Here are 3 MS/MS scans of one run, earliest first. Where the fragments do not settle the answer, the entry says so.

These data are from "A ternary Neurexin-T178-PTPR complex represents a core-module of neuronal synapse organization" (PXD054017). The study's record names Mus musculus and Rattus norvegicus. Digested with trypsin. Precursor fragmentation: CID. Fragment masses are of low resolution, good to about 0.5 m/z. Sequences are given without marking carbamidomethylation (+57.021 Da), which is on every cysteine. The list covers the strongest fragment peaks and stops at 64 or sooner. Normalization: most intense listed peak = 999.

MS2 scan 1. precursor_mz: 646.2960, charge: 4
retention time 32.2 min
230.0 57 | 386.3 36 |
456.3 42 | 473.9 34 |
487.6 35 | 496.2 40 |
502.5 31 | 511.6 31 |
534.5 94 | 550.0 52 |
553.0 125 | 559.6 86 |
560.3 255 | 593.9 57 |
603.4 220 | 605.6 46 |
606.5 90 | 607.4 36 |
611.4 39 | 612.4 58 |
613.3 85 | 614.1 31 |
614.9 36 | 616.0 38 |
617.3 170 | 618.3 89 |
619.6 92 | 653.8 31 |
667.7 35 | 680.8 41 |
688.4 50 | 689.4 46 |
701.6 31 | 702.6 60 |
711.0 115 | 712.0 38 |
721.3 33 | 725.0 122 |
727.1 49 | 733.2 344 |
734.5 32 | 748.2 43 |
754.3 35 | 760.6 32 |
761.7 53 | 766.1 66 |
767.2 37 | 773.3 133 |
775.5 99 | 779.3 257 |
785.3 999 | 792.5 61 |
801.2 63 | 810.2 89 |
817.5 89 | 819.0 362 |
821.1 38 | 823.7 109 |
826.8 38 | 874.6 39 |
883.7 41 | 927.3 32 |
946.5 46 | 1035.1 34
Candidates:
1. NDGVKESSES(+27.99)TNTTIEDEDTKVR | 0.25
2. NDGVKESSEST(+27.99)NTTIEDEDTKVR | 0.25
3. NDGVKESSESTNT(+27.99)TIEDEDTKVR | 0.20
4. NDGVKESSESTNTT(+27.99)IEDEDTKVR | 0.15
Measured neutral mass: 2581.155 Da
Interpreted peaks under the best match:
230.0 57 "b2+" | 386.3 36 "b4+" |
456.3 42 "?" | 473.9 34 "?" |
487.6 35 "?" | 496.2 40 "?" |
502.5 31 "?" | 511.6 31 "?" |
534.5 94 "?" | 550.0 52 "?" |
553.0 125 "y9++" | 559.6 86 "?" |
560.3 255 "?" | 593.9 57 "?" |
603.4 220 "y10++" | 605.6 46 "?" |
606.5 90 "?" | 607.4 36 "?" |
611.4 39 "?" | 612.4 58 "?" |
613.3 85 "?" | 614.1 31 "?" |
614.9 36 "?" | 616.0 38 "?" |
617.3 170 "?" | 618.3 89 "?" |
619.6 92 "?" | 653.8 31 "y11++" |
667.7 35 "?" | 680.8 41 "?" |
688.4 50 "?" | 689.4 46 "?" |
701.6 31 "?" | 702.6 60 "?" |
711.0 115 "y12++" | 712.0 38 "?" |
721.3 33 "?" | 725.0 122 "?" |
727.1 49 "?" | 733.2 344 "y19+++" |
734.5 32 "?" | 748.2 43 "?" |
754.3 35 "?" | 760.6 32 "?" |
761.7 53 "?" | 766.1 66 "?" |
767.2 37 "?" | 773.3 133 "?" |
775.5 99 "?" | 779.3 257 "?" |
785.3 999 "y21+++" | 792.5 61 "?" |
801.2 63 "?" | 810.2 89 "?" |
817.5 89 "b8+" | 819.0 362 "y14++" |
821.1 38 "?" | 823.7 109 "y22+++" |
826.8 38 "?" | 874.6 39 "?" |
883.7 41 "?" | 927.3 32 "?" |
946.5 46 "b9+" | 1035.1 34 "y18++"

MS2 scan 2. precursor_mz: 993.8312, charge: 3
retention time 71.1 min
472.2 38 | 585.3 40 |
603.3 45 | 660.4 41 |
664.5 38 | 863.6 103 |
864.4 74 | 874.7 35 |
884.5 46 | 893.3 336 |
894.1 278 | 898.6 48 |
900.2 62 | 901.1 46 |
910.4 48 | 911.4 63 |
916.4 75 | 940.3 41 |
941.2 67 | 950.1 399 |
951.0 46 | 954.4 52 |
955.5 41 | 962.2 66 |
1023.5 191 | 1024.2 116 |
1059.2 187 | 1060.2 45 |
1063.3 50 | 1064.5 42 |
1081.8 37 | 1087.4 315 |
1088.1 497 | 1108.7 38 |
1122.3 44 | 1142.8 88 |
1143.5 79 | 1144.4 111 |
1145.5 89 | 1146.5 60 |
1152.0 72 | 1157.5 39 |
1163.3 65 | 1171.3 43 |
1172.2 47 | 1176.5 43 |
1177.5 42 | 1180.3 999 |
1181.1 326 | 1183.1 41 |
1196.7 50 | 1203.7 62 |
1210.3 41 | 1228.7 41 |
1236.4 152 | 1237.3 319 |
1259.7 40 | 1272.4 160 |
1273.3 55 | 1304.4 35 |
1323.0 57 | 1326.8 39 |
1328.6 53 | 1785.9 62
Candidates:
1. TYATALGQGAFLPTELSLPHPDTQ(+0.98)IHAE | 0.75
Measured neutral mass: 2978.472 Da
Interpreted peaks:
472.2 38 "?" | 585.3 40 "?" |
603.3 45 "b6-H2O+" | 660.4 41 "b7-H2O+" |
664.5 38 "?" | 863.6 103 "b9+" |
864.4 74 "b9+ 13C" | 874.7 35 "?" |
884.5 46 "?" | 893.3 336 "y16++" |
894.1 278 "?" | 898.6 48 "?" |
900.2 62 "?" | 901.1 46 "?" |
910.4 48 "?" | 911.4 63 "y8+" |
916.4 75 "b10-H2O+" | 940.3 41 "?" |
941.2 67 "?" | 950.1 399 "y17++" |
951.0 46 "?" | 954.4 52 "?" |
955.5 41 "?" | 962.2 66 "?" |
1023.5 191 "y18++" | 1024.2 116 "?" |
1059.2 187 "y19++" | 1060.2 45 "?" |
1063.3 50 "?" | 1064.5 42 "?" |
1081.8 37 "?" | 1087.4 315 "y20++" |
1088.1 497 "?" | 1108.7 38 "?" |
1122.3 44 "?" | 1142.8 88 "y21-H2O++" |
1143.5 79 "?" | 1144.4 111 "?" |
1145.5 89 "?" | 1146.5 60 "?" |
1152.0 72 "?" | 1157.5 39 "?" |
1163.3 65 "?" | 1171.3 43 "?" |
1172.2 47 "?" | 1176.5 43 "?" |
1177.5 42 "?" | 1180.3 999 "y22++" |
1181.1 326 "?" | 1183.1 41 "?" |
1196.7 50 "?" | 1203.7 62 "?" |
1210.3 41 "?" | 1228.7 41 "?" |
1236.4 152 "y23++" | 1237.3 319 "?" |
1259.7 40 "?" | 1272.4 160 "y24++" |
1273.3 55 "?" | 1304.4 35 "?" |
1323.0 57 "y25++" | 1326.8 39 "?" |
1328.6 53 "y12-NH3+" | 1785.9 62 "y16+"

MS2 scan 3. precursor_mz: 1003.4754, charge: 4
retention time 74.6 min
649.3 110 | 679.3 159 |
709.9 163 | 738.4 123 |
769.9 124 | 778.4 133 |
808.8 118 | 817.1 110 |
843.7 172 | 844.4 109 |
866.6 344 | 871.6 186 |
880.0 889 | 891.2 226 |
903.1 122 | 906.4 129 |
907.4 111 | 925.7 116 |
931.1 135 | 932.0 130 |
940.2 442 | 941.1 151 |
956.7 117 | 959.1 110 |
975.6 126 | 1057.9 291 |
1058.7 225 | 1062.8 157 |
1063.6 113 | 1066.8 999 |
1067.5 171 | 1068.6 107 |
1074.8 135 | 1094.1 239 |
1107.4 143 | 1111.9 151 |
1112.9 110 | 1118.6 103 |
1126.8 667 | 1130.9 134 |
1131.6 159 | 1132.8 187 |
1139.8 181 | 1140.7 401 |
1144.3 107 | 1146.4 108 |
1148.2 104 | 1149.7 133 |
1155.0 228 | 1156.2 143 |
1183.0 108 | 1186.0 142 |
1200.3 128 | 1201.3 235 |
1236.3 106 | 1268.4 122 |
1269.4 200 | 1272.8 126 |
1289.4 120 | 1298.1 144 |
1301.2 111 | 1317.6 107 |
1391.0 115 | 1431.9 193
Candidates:
1. DCALSPDELKDLFQVFPYIPWGPDVNNTVCTNER picked at isotope +1 | 0.90
PTMs: only the fixed ones | Theoretical neutral mass: 4008.8662 Da | Matched intensity: 33% | Cleavages seen: 8 of 33 | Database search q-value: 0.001 | Measured neutral mass: 4009.872 Da (M+1 peak)
Interpreted peaks:
649.3 110 "?" | 679.3 159 "y5+" |
709.9 163 "?" | 738.4 123 "?" |
769.9 124 "?" | 778.4 133 "y6+" |
808.8 118 "?" | 817.1 110 "b14++" |
843.7 172 "?" | 844.4 109 "?" |
866.6 344 "b15++" | 871.6 186 "?" |
880.0 889 "y15++" | 891.2 226 "?" |
903.1 122 "?" | 906.4 129 "?" |
907.4 111 "?" | 925.7 116 "?" |
931.1 135 "?" | 932.0 130 "?" |
940.2 442 "b16++" | 941.1 151 "?" |
956.7 117 "?" | 959.1 110 "?" |
975.6 126 "?" | 1057.9 291 "?" |
1058.7 225 "?" | 1062.8 157 "?" |
1063.6 113 "?" | 1066.8 999 "y18++" |
1067.5 171 "?" | 1068.6 107 "?" |
1074.8 135 "?" | 1094.1 239 "?" |
1107.4 143 "y9+" | 1111.9 151 "?" |
1112.9 110 "?" | 1118.6 103 "?" |
1126.8 667 "b19++" | 1130.9 134 "?" |
1131.6 159 "?" | 1132.8 187 "?" |
1139.8 181 "?" | 1140.7 401 "?" |
1144.3 107 "?" | 1146.4 108 "?" |
1148.2 104 "?" | 1149.7 133 "?" |
1155.0 228 "?" | 1156.2 143 "?" |
1183.0 108 "?" | 1186.0 142 "?" |
1200.3 128 "?" | 1201.3 235 "?" |
1236.3 106 "?" | 1268.4 122 "b21++" |
1269.4 200 "?" | 1272.8 126 "?" |
1289.4 120 "?" | 1298.1 144 "?" |
1301.2 111 "?" | 1317.6 107 "?" |
1391.0 115 "?" | 1431.9 193 "?"